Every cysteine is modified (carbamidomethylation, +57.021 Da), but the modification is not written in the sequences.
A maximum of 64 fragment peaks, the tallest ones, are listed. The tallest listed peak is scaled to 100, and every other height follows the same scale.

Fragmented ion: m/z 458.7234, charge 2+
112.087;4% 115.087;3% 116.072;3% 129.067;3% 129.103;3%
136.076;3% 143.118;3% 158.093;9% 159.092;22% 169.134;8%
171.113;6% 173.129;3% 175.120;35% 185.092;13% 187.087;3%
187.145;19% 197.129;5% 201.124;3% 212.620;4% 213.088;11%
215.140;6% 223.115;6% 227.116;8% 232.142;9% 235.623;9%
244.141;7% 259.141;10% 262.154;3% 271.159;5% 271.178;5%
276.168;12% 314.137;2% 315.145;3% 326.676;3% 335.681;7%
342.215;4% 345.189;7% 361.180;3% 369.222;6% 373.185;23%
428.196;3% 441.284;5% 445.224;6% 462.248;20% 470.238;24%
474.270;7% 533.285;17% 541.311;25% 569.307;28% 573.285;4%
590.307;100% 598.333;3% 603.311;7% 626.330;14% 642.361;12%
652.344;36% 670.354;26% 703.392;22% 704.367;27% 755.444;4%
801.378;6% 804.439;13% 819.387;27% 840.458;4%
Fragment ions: 175.120 -> y1+ | 232.142 -> y2+ | 474.270 -> y4+ | 603.311 -> y5+ | 704.367 -> y6+ | 819.387 -> y7+ | 213.088 -> b2+ | 314.137 -> b3+ | 158.093 -> y1-NH3+ | 801.378 -> y7-H2O+ | 185.092 -> a2+ | 112.087 -> imm. R-NH3
Possible peptides: {"PDTELEGR": "near certain, 99%"}
Chemical formula: C37H61N11O16; Calculated monoisotopic mass: 915.4298 Da; Protein: Laminin subunit gamma-2 (LAMC2, Q13753); Observed mass: 915.432 Da; Cleavage: one end was not made by the enzyme

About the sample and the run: The origin of the sample is Homo sapiens. Recorded for this sample: material: integrin adhesion complexes from keratinocytes; time: 72 h culture; extract: DTBP-crosslinked integrin adhesion complex isolation, in-gel trypsin digestion. Protease: trypsin. MS used: Q Exactive HF.